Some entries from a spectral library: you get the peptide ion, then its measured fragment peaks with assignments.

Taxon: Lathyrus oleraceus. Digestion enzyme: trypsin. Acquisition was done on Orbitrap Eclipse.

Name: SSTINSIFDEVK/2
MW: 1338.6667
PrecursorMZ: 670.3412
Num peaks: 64
102.055 2 immonium E
120.081 2 immonium F
129.066 6
129.102 4 y1-H2O
130.086 3 y1-NH3
136.075 8
147.076 5 a2
147.113 6 y1
157.061 3 b2-H2O
169.134 5
175.072 4 b2
187.144 21 internal TI-CO
197.128 4 internal TI-H2O
202.082 2 internal NS
212.103 4
215.139 5 internal TI
228.134 2 internal IN
230.114 3
240.098 19
245.077 2 internal DE
246.182 8 y2
248.161 2
258.109 38 b3-H2O
276.120 6 b3
297.157 2 internal INS-H2O
311.172 2 internal TIN-H2O
315.167 4 internal INS
325.187 4
329.183 3 internal TIN
343.199 4
353.183 2
357.215 5 y3-H2O
361.209 3 a4
371.193 10 b4-H2O
375.225 6 y3
389.204 3 b4
392.146 5 internal FDE
440.216 2
445.207 2
463.220 3 internal SIFD
467.236 2 y8-H2O++
490.252 12 y4
491.215 3 internal FDEV
530.310 2
555.243 2
574.304 5 y10-H2O++
592.264 3
619.337 2
637.320 35 y5
688.296 2
689.284 3
706.306 3
750.404 18 y6
791.402 3
805.378 2
819.420 3 y7-H2O
837.436 38 y7
933.468 6 y8-H2O
934.454 14 y8-NH3
951.479 100 y8
962.442 2
1047.539 4 y9-NH3
1064.563 23 y9
1165.608 8 y10
How sure: confident

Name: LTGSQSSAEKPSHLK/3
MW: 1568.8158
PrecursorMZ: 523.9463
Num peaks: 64
101.071 9 immonium Q
110.071 5 immonium H
125.107 10
129.102 21 y1-H2O
130.086 7 y1-NH3
131.081 4 internal TG-CO
142.123 36
147.113 12 y1
152.107 19
159.076 7 internal TG
169.134 8
187.144 58 a2
197.129 5 b2-H2O
198.088 6 internal SQ-H2O
215.139 27 b2
216.098 11 internal SQ
228.098 5
240.135 4
254.150 5 b3-H2O
255.109 6
260.197 16 y2
322.152 5 internal PSH
356.158 6
360.153 5 internal GSQS
397.257 8 y3
435.236 8 internal PSHL
484.290 5 y4
498.779 7 y9++
534.758 4
542.295 19 y10++
548.756 7
563.331 8 y5-H2O
581.342 67 y5
597.318 9 y11-H2O++
597.813 20 y11-NH3++
605.299 6
606.323 12 y11++
640.836 4 y12-H2O++
641.333 4 y12-NH3++
641.826 5
649.840 22 y12++
655.822 5 b13++
660.835 7
669.344 16 y13-H2O++
669.844 18 y13-H2O++ 13C
670.338 5
678.351 100 y13++
709.436 24 y6
711.362 5
719.869 15 y14-H2O++
720.369 18 y14-H2O++ 13C
728.875 76 y14++
733.867 10
734.368 11
820.466 4 y7-H2O
824.389 5
838.478 19 y7
850.441 5
909.514 26 y8
937.475 7
996.546 33 y9
1065.564 5 y10-H2O
1083.578 42 y10
1096.499 6
How sure: confident

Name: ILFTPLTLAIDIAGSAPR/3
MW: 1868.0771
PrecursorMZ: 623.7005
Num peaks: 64
120.081 56 immonium F
129.102 7
143.118 10
147.113 9
157.133 16 internal LA-CO
159.092 8
175.119 17 y1
181.498 22
183.149 15 internal PL-CO
185.129 9 internal LA
199.108 9 internal TP
199.180 32 a2
201.124 19 internal ID-CO
211.144 10 internal PL
227.103 32
227.176 21 b2
229.119 10 internal ID
229.155 31
233.190 10
249.124 9 internal FT
255.146 20 y2-NH3
256.166 12
267.088 27
272.174 14 y2
285.098 37
294.182 16 internal TPL-H2O
300.157 12 internal AID
312.193 11 internal TPL
340.189 9
343.211 8 y3
364.142 17
382.154 9
430.243 11 y4
448.234 10
483.190 8
487.264 100 y5
496.314 10 internal PLTLA
511.198 16
515.332 7
539.296 8
558.301 84 y6
561.316 16
602.369 11
619.371 7
671.384 22 y7
674.401 17
724.429 13
725.418 7
749.435 9
760.436 9
768.460 15
769.476 8
772.466 8
786.413 58 y8
824.418 11
846.451 39
899.514 21
900.491 9
953.595 8
970.547 18
971.575 12
1016.567 8
1083.620 7 y11
1198.711 11 b11
How sure: confident

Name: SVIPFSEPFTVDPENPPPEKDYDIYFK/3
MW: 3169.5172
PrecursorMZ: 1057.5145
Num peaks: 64
120.081 27 immonium F
159.112 49 a2
181.521 23
187.108 38 b2
217.134 59 internal PF-CO
226.119 14
245.097 21
245.129 48 internal PF
294.182 23 y2
300.193 14 b3
301.188 42
332.161 27 internal PFS
341.145 17 internal PEN
360.157 12
363.197 13
443.193 38
456.169 12 internal DPEN
457.244 17 y3
461.204 56 internal PFSE
535.286 15
560.273 48 internal PFTVD
570.332 18 y4
663.339 11
707.853 14 y11++
746.866 12
747.369 12 y12-H2O++
750.376 26
756.375 47 y12++
813.397 13 y13++
878.435 11
887.431 11
900.409 15
926.444 73 y15++
957.781 27 y24+++
983.969 16 y16++
992.477 12
1002.464 12
1020.470 43
1021.456 13
1032.480 13
1033.486 18 y17++
1049.501 60
1055.504 12
1082.526 12
1084.008 14 y18++
1120.538 43
1197.583 12 y20-NH3++
1206.077 100 y20++
1271.096 12
1314.111 18 y22++
1317.629 18 y10
1324.614 13
1360.605 16
1361.631 12
1365.639 15
1388.149 11
1414.695 39 y11
1436.179 25 y24++
1436.675 71 y24++ 13C
1437.149 12
1492.711 11 y25++
1493.705 16
1511.743 65 y12
1852.889 11
How sure: confident

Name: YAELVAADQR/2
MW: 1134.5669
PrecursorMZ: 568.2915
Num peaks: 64
84.044 1 immonium E-H2O
86.096 2 immonium L/I
102.055 2 immonium E
136.075 45 immonium Y
171.113 1 internal VA
173.092 2 internal AE-CO
173.128 2
175.119 6 y1
185.165 3 internal LV-CO
197.128 5
201.087 7 internal AE
207.113 59 a2
213.160 2 internal LV
215.139 11 internal EL-CO
225.124 3 internal EL-H2O
235.108 48 b2
243.134 8 internal EL
262.151 2
285.167 2 y2-H2O
286.151 4 y2-NH3
296.198 2
303.178 69 y2
314.171 10 internal AEL
324.192 3 internal ELV-H2O
330.177 1 y6++
334.177 2
336.156 4 a3
342.204 2 internal ELV
354.167 2
364.151 53 b3
376.223 1
385.245 1
395.229 2
401.178 2 y3-NH3
413.240 4 internal AELV
418.203 9 y3
431.229 1
432.214 2
449.240 6 a4
463.220 3
472.216 2 y4-NH3
477.236 16 b4
489.242 23 y4
490.227 2
491.229 2
502.276 2
504.284 1
531.282 4
534.258 1
543.254 2 y5-NH3
548.304 3 a5
560.279 100 y5
576.303 2 b5
604.316 1
642.322 2 y6-NH3
659.348 86 y6
665.351 2
764.420 1
772.431 48 y7
883.463 6 y8-H2O
887.458 1
893.466 2
901.473 48 y8
972.511 17 y9
How sure: confident

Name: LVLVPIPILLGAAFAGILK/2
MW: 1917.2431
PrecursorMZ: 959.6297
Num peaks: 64
120.081 6 immonium F
181.523 4
183.149 24 internal PI-CO
185.165 46 a2
186.087 4
197.128 3 internal VP
211.144 18 internal PI
213.160 72 b2
260.196 3 y2
281.223 8
310.213 5 internal LVP
312.229 4 internal VLV
324.229 11 internal IPI
326.245 73 b3
397.319 8 a4
421.283 3 internal PIPI
423.298 8 internal LVPI
425.312 7 b4
430.303 4 y4
437.315 6 internal IPIL
452.291 2
501.341 3 y5
522.363 3 b5
534.370 3 internal PIPIL
536.385 3
565.373 5 internal PILLGA
588.308 2
599.366 2
636.409 6
642.411 5 y13++
642.912 10
647.450 4 internal PIPILL
648.415 5 y6
719.449 6 y7
775.505 3
776.509 3
783.481 5
790.483 3 y8
846.545 5
847.512 21 y9
854.515 4
911.546 4
912.539 4
961.592 10
994.617 3
1024.606 3
1025.619 4
1045.562 2
1064.675 3
1065.650 4
1073.672 10 y11
1074.676 14
1109.550 4
1121.682 3
1122.665 5
1209.620 3
1235.762 5
1283.812 30 y13
1284.816 48
1348.863 3
1397.901 4
1493.948 24 y15
1494.950 100
1594.007 4
How sure: confident